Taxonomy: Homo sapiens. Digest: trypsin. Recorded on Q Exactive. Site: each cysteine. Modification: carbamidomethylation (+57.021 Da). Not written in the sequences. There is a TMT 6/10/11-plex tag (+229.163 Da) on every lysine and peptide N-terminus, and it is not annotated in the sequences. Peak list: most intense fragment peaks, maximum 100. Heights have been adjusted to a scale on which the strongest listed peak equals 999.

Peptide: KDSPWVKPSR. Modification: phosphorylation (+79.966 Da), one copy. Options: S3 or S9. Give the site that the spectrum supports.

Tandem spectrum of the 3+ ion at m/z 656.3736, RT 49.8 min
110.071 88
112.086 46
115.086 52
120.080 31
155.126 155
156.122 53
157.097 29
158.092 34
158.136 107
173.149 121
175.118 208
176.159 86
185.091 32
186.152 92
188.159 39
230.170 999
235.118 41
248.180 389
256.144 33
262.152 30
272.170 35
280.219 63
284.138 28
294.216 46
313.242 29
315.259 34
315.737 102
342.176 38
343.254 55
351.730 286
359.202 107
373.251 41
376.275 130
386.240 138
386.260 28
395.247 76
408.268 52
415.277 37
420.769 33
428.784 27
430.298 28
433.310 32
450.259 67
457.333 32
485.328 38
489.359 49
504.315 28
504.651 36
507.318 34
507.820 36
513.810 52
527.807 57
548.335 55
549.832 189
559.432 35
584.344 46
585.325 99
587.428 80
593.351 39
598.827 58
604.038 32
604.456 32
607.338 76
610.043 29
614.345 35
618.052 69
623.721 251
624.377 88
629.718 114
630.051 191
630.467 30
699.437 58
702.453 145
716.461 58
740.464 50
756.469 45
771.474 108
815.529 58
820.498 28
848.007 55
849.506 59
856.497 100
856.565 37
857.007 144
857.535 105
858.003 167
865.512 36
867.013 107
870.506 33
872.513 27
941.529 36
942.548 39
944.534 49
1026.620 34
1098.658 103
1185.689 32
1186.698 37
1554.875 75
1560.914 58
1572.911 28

Compatible with y3 at 359.202, y7++ at 549.832 and y7 at 1098.658: S3. Not compatible: S9. The modified site is S3, giving KDS(ph)PWVKPSR.

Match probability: 0.99
Fragment matches: 112.086 immonium R-NH3 | 158.092 y1-NH3 | 175.118 y1 | 230.170 whole tag | 262.152 y2 | 294.216 b1++ | 342.176 y3-NH3 | 351.730 b2++ | 359.202 y3 | 386.240 b3-H3PO4++ | 408.268 y5++ | 527.807 b5-H3PO4++ | 549.832 y7++ | 559.432 a1 | 584.344 y8-H3PO4++ | 587.428 b1 | 699.437 y4-NH3 | 702.453 b2 | 716.461 y4 | 740.464 PWVK internal | 771.474 b3-H3PO4 | 815.529 y5 | 848.007 b9-H3PO4++ | 1098.658 y7